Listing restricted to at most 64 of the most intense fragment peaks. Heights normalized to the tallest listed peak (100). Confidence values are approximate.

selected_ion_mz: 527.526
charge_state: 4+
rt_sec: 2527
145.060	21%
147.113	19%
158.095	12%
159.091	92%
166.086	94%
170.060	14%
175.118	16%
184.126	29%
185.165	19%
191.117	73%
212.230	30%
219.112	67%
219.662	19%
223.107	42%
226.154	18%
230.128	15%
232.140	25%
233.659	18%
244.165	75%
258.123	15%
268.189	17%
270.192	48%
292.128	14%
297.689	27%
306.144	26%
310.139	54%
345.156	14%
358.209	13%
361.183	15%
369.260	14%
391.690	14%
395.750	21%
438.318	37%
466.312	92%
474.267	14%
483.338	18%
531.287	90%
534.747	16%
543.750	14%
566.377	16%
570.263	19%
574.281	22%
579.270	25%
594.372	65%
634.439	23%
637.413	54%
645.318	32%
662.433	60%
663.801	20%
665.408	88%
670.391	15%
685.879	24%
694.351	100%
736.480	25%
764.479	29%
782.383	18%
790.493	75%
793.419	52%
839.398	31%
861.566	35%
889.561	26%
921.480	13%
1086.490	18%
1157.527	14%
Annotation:
y1+	147.113
imm(W)	159.091
b3-H2O++	175.118
b3++	184.126
y2-H2O+	226.154
b4++	233.659
y2+	244.165
b2+	270.192
b5++	297.689
y3+	358.209
y7++	391.690
a4+	438.318
b4+	466.312
y10-H2O++	534.747
y10++	543.750
a5+	566.377
y11-H2O++	570.263
y5+	574.281
y11++	579.270
b5+	594.372
a6+	637.413
y6+	645.318
y12-NH3++	663.801
b6+	665.408
a7+	736.480
b7+	764.479
y7+	782.383
y8+	839.398
y10+	1086.490
y11+	1157.527
Leading candidate: RIPVQAVWAGW[Trp->Kynurenin]GHASENPK, highly likely
Modifications: oxidation to kynurenine on W11
Molecular formula: C95H143N29O26
Monoisotopic mass: 2106.0759 Da
Bonds covered: 15 of 18
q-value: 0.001
Precursor neutral mass: 2106.075 Da
Order not fixed by the main ion series: R1-I2, G10-W11, S15-E16

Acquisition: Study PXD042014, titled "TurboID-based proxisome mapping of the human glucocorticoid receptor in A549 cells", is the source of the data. The sample was prepared from Homo sapiens. Recorded for this sample: strain: A549; material: cells; extract: streptavidin pull-down of biotinylated proteins. Digestion was done with trypsin. Which instrument and fragmentation? Q Exactive HF and HCD.